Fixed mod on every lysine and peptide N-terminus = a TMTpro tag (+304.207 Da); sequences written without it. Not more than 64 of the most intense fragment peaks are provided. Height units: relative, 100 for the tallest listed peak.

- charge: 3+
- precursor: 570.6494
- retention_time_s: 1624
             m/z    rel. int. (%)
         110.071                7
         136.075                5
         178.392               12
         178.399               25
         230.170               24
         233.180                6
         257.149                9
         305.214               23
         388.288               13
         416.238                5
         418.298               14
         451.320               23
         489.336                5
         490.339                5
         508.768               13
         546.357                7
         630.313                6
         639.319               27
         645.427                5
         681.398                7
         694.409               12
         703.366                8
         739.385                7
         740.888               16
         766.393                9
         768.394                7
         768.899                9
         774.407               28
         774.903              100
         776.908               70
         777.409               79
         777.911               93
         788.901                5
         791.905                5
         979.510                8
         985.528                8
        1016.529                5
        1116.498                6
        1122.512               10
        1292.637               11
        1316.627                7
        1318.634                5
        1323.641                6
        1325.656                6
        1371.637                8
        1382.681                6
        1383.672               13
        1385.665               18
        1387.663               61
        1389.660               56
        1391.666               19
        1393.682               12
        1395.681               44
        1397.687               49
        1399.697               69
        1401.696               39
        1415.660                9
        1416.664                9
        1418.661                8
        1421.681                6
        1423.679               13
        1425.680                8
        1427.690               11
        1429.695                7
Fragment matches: none
Potential peptides: no reliable match
Neutral mass: 1708.926 Da

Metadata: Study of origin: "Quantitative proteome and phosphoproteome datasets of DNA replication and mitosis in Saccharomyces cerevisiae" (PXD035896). The analysed material came from Saccharomyces cerevisiae. Conditions of this sample: strain: W303; material: cells; genotype: wild type; medium: YEPD (yeast extract, peptone, glucose); method: TMT isobaric labelling. Protein digestion was performed with trypsin. Fragmented by HCD.